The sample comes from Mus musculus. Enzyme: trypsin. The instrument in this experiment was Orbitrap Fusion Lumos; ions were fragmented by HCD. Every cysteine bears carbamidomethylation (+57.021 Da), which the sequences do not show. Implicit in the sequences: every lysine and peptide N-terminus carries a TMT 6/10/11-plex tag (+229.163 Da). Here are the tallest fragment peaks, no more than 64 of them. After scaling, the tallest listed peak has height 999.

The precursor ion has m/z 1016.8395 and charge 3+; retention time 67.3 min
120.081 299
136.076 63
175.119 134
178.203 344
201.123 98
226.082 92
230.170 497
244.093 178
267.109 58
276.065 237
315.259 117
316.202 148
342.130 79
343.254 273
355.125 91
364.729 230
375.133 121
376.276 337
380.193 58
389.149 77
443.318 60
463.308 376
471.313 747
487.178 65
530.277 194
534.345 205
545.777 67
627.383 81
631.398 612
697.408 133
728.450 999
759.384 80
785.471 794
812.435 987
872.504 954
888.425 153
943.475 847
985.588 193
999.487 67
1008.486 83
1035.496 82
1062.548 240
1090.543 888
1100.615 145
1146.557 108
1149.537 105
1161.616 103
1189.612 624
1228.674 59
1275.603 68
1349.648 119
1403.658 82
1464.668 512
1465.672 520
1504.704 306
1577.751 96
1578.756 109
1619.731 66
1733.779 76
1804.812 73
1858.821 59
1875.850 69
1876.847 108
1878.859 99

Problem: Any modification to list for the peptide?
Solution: No modifications to list.

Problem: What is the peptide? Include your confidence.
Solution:
1. IQPEDMFVCDINEQDISGPPASK [0.99]

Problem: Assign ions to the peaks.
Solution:
y5 728.450
b5 812.435
y7 872.504
b7 1090.543
b6 943.475
y6 785.471
b2 471.313
b8 1189.612
y4 631.398
b10 iso1 1465.672
b10 1464.668
whole tag 230.170
y2 463.308
y1 376.276
Imm-F 120.081
b1 343.254
a7 1062.548
int(CD) 276.065
y5^2 364.729
y3 534.345
y8 985.588
int(NE) 244.093
y4^2 316.202
y9 1100.615
b4 697.408
int(VCD) 375.133
b9 1349.648
a1 315.259
b11 iso1 1578.756
a8 1161.616
int(IS) 201.123
b11 1577.751
int(NE-18) 226.082
int(PED) 342.130
int(CDI) 389.149
int(NEQD) 487.178
a2 443.318
y10 1228.674
Probable co-eluting peptide: ANDTQEFNLSAYFER [z=2] - y1 175.119, b3 530.277, b5 759.384, b6 888.425, y8 999.487, b7 1035.496, y9 1146.557, b8 1149.537, y10 1275.603, y11 1403.658, y12 1504.704, y13 1619.731, y14 1733.779